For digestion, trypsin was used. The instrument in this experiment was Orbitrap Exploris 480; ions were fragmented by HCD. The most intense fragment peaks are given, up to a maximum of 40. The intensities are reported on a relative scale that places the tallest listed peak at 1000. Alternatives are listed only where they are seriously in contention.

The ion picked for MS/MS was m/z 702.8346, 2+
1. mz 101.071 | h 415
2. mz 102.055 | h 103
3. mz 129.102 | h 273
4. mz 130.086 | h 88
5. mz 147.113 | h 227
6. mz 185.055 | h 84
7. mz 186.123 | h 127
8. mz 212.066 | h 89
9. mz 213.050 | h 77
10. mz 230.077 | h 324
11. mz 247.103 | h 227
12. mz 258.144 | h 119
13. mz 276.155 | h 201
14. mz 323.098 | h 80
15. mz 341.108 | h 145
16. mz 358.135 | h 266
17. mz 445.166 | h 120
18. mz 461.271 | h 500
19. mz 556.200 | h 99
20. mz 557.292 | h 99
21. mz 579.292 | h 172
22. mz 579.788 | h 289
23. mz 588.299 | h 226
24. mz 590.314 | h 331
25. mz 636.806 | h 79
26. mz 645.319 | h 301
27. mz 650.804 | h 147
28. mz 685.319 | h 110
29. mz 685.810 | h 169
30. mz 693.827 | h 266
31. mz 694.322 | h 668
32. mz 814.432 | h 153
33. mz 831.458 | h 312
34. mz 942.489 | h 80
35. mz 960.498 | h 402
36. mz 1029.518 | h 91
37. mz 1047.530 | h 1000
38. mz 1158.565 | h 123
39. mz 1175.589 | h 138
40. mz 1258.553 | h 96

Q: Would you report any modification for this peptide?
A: Modifications to report: none.

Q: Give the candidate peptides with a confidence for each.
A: DNQSEQLEGKEK (confident)

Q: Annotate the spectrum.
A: [(147.113, "y1"), (276.155, "y2"), (461.271, "y4"), (590.314, "y5"), (831.458, "y7"), (960.498, "y8"), (1047.530, "y9"), (1175.589, "y10"), (588.299, "y10++"), (645.319, "y11++"), (230.077, "b2"), (358.135, "b3"), (445.166, "b4"), (1258.553, "b11"), (129.102, "y1-H2O"), (130.086, "y1-NH3"), (258.144, "y2-H2O"), (814.432, "y7-NH3"), (942.489, "y8-H2O"), (1029.518, "y9-H2O"), (1158.565, "y10-NH3"), (579.292, "y10-H2O++"), (579.788, "y10-NH3++"), (636.806, "y11-NH3++"), (212.066, "b2-H2O"), (213.050, "b2-NH3"), (341.108, "b3-NH3"), (556.200, "b5-H2O"), (693.827, "p-H2O++"), (694.322, "p-NH3++"), (186.123, "GK internal"), (101.071, "imm. Q"), (102.055, "imm. E")]

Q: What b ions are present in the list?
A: b2, b3, b4 and b11.

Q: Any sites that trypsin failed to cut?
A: 1 left uncut: after K10.